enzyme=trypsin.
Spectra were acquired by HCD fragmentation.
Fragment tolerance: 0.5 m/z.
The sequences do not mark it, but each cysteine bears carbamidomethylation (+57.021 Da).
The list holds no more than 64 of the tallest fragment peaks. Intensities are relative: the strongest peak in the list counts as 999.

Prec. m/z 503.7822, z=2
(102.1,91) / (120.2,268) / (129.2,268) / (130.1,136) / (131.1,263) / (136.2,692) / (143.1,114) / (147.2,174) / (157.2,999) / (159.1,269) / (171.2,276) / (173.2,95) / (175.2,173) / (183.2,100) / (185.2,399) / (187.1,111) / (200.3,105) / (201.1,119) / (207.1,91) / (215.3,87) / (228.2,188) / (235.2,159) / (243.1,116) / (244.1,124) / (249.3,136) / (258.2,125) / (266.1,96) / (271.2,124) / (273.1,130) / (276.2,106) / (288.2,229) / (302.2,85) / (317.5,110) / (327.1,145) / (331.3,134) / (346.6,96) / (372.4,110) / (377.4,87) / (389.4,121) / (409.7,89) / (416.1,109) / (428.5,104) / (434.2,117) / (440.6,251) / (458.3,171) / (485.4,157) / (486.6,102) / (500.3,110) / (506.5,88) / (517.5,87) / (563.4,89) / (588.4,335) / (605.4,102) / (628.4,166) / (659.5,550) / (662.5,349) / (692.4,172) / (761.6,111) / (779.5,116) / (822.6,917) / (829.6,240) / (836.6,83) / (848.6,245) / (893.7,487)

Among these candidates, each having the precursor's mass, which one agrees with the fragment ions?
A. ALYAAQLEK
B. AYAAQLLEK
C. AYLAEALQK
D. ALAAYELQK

ALYAAQLEK, option A.

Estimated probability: 0.99
Annotated peaks: y1-H2O (129.2); Imm-Y (136.2); y1 (147.2); a2 (157.2); b2 (185.2); y2 (276.2); y3 (389.4); y4 (517.5); y5 (588.4); y6 (659.5); y7 (822.6)